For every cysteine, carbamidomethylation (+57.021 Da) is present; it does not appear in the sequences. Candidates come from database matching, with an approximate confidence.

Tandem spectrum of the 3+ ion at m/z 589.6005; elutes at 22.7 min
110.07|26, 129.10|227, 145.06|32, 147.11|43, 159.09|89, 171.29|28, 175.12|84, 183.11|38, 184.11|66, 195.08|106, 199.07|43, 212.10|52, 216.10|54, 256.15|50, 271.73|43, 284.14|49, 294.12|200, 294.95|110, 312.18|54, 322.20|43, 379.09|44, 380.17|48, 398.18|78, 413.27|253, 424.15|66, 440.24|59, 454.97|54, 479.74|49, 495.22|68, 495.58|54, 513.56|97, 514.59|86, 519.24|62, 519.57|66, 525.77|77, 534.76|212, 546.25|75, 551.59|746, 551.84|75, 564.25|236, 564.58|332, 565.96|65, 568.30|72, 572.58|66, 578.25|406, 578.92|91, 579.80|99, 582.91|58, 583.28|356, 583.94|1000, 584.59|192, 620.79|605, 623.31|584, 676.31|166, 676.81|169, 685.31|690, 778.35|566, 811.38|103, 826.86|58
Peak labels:
* 175.12 = y1 +R
* 312.18 = y2 +H
* 440.24 = y3 +Q
* 568.30 = y4 +Q
* 811.38 = y6 +NE
* 534.76 = y8^2 +EK
* 620.79 = y10^2 +GD
* 685.31 = y11^2 +E
* 778.35 = y12^2 +W
* 519.24 = y12^3
* 551.59 = y13^3 +P
* 212.10 = b2 +NP
* 398.18 = b3 +W
* 676.31 = y11-18^2
* 195.08 = b2-17
* 380.17 = b3-18
* 184.11 = a2
* 110.07 = imm. H
* 159.09 = imm. W
* 519.57 = y12^3 13C
* 676.81 = y11-18^2 13C
Proposed peptide: NPWEGDEKNEQQHR (0.99)
Modified residues: none
Calculated mass: 1765.7768 Da
Error: +1.6 ppm
Matched intensity: 43%
Bonds covered: 10 of 13
From protein: Ribitol-5-phosphate xylosyltransferase 1 (RXYLT1, Q9Y2B1)
Taxon: Homo sapiens
Measured neutral mass: 1765.780 Da
Residues the ladder does not order: G5-D6, E7-K8, N9-E10

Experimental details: Sample species: Homo sapiens. Fragmentation | HCD.